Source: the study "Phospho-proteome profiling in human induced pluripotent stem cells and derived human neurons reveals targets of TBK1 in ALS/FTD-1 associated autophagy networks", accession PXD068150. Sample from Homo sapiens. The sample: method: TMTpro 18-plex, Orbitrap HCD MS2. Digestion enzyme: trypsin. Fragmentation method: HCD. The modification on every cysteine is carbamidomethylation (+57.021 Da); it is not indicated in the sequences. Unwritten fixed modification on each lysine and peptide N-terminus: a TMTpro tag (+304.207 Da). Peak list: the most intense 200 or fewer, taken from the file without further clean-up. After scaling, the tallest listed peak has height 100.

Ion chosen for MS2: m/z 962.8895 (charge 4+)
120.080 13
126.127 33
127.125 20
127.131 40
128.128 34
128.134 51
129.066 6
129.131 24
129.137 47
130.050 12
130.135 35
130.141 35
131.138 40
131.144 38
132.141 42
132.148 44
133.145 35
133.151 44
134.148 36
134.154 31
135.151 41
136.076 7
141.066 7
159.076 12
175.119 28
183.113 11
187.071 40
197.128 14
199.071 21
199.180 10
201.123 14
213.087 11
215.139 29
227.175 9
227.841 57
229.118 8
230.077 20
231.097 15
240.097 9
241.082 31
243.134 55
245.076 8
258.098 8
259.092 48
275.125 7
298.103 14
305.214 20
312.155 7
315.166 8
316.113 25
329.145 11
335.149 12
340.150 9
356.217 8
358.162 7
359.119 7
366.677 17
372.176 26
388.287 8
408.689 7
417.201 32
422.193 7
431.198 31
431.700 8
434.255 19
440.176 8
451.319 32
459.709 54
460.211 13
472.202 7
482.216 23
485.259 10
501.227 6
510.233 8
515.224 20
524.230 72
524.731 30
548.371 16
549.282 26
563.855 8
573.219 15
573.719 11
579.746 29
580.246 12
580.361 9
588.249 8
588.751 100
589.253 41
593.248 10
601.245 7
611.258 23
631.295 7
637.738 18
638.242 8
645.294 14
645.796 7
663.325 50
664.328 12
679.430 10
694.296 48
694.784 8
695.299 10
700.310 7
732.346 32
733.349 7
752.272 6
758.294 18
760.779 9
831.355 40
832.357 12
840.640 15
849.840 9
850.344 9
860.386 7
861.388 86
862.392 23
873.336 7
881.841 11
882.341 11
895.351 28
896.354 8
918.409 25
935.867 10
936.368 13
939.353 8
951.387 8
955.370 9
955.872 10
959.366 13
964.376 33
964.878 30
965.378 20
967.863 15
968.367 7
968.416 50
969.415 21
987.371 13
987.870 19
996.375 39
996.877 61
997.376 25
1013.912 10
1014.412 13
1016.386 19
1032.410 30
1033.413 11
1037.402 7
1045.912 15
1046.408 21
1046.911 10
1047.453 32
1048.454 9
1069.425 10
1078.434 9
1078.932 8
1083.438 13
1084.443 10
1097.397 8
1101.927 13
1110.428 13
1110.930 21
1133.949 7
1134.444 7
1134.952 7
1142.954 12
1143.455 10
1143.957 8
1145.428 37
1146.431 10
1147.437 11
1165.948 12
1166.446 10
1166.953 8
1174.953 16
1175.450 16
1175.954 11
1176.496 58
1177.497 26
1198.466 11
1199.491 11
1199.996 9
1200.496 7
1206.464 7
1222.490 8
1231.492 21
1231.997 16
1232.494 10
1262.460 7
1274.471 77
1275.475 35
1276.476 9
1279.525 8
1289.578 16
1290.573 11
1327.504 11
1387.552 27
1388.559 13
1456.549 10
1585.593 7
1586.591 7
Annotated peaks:
| m/z | ion |
|---|---|
| 175.119 | y1 |
| 335.149 | y2 |
| 482.216 | y3 |
| 611.258 | y4 |
| 758.294 | y5 |
| 895.351 | y6 |
| 1032.410 | y7 |
| 1147.437 | y8 |
| 1262.460 | y9 |
| 760.779 | y11++ |
| 881.841 | y13++ |
| 939.353 | y14++ |
| 967.863 | y15++ |
| 996.375 | y16++ |
| 1045.912 | y17++ |
| 1110.428 | y18++ |
| 1174.953 | y19++ |
| 1231.492 | y20++ |
| 434.255 | b1 |
| 549.282 | b2 |
| 663.325 | b3 |
| 959.366 | b5 |
| 1016.386 | b6 |
| 1145.428 | b7 |
| 1274.471 | b8 |
| 1387.552 | b9 |
| 593.248 | y4-H2O |
| 694.296 | y5-CH4SO |
| 831.355 | y6-CH4SO |
| 968.416 | y7-CH4SO |
| 1083.438 | y8-CH4SO |
| 1198.466 | y9-CH4SO |
| 1327.504 | y10-CH4SO |
| 1456.549 | y11-CH4SO |
| 752.272 | y11-NH3++ |
| 1585.593 | y12-CH4SO |
| 849.840 | y13-CH4SO++ |
| 935.867 | y15-CH4SO++ |
| 964.376 | y16-CH4SO++ |
| 987.371 | y16-H2O++ |
| 987.870 | y16-NH3++ |
| 1013.912 | y17-CH4SO++ |
| 1037.402 | y17-NH3++ |
| 1078.434 | y18-CH4SO++ |
| 1101.927 | y18-NH3++ |
| 1142.954 | y19-CH4SO++ |
| 1165.948 | y19-H2O++ |
| 1199.491 | y20-CH4SO++ |
| 1222.490 | y20-H2O++ |
| 1279.525 | y21-NH3++ |
| 732.346 | b4-H3PO4 |
| 861.388 | b5-H3PO4 |
| 918.409 | b6-H3PO4 |
| 1047.453 | b7-H3PO4 |
| 1176.496 | b8-H3PO4 |
| 1289.578 | b9-H3PO4 |
| 230.077 | int. GGD |
| 298.103 | int. EGE-H2O |
| 316.113 | int. EGE |
| 329.145 | int. VGGD |
| 340.150 | int. EEV-H2O |
| 356.217 | int. EIL |
| 358.162 | int. EEV |
| 372.176 | int. EEI |
| 485.259 | int. EEIL |
| 120.080 | F immonium |
| 305.214 | whole tag |
| 126.127 | tag reporter |
| 127.125 | tag reporter |
| 127.131 | tag reporter |
| 128.128 | tag reporter |
| 128.134 | tag reporter |
| 129.131 | tag reporter |
| 129.137 | tag reporter |
| 130.135 | tag reporter |
| 130.141 | tag reporter |
| 131.138 | tag reporter |
| 131.144 | tag reporter |
| 132.141 | tag reporter |
| 132.148 | tag reporter |
| 133.145 | tag reporter |
| 133.151 | tag reporter |
| 134.148 | tag reporter |
| 134.154 | tag reporter |
| 135.151 | tag reporter |
| 664.328 | b3 isotope |
| 695.299 | y5-CH4SO isotope |
| 733.349 | b4-H3PO4 isotope |
| 832.357 | y6-CH4SO isotope |
| 850.344 | y13-CH4SO++ isotope |
| 862.392 | b5-H3PO4 isotope |
| 882.341 | y13++ isotope |
| 896.354 | y6 isotope |
| 936.368 | y15-CH4SO++ isotope |
| 964.878 | y16-CH4SO++ isotope |
| 965.378 | y16-CH4SO++ 2nd isotope |
| 968.367 | y15++ isotope |
| 969.415 | y7-CH4SO isotope |
| 996.877 | y16++ isotope |
| 997.376 | y16++ 2nd isotope |
| 1014.412 | y17-CH4SO++ isotope |
| 1033.413 | y7 isotope |
| 1046.408 | y17++ isotope |
| 1046.911 | y17++ 2nd isotope |
| 1048.454 | b7-H3PO4 isotope |
| 1078.932 | y18-CH4SO++ isotope |
| 1084.443 | y8-CH4SO isotope |
| 1110.930 | y18++ isotope |
| 1143.455 | y19-CH4SO++ isotope |
| 1143.957 | y19-CH4SO++ 2nd isotope |
| 1146.431 | b7 isotope |
| 1166.446 | y19-H2O++ isotope |
| 1166.953 | y19-H2O++ 2nd isotope |
| 1175.450 | y19++ isotope |
| 1175.954 | y19++ 2nd isotope |
| 1177.497 | b8-H3PO4 isotope |
| 1199.996 | y20-CH4SO++ isotope |
| 1200.496 | y20-CH4SO++ 2nd isotope |
| 1231.997 | y20++ isotope |
| 1232.494 | y20++ 2nd isotope |
| 1275.475 | b8 isotope |
| 1276.476 | b8 2nd isotope |
| 1290.573 | b9-H3PO4 isotope |
| 1388.559 | b9 isotope |
| 1586.591 | y12-CH4SO isotope |
Rank 1: EDNS(+79.97)EGEEILEEVGGDLEEEDDHHM(+15.99)EFCR
Reliability: 0.99
Alternatives: none found
Mods: phosphorylation on S4 and oxidation on M25
Formula: C147[13C]7H232N39[15N]2O68PS2
Calculated monoisotopic mass: 3847.5311 Da
Precursor error: -0.6 ppm
Backbone bonds with an ion: 25 of 28
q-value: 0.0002
Source protein: Chromodomain-helicase-DNA-binding protein 4 (CHD4, Q14839)
Taxon: Homo sapiens
Measured neutral mass: 3847.529 Da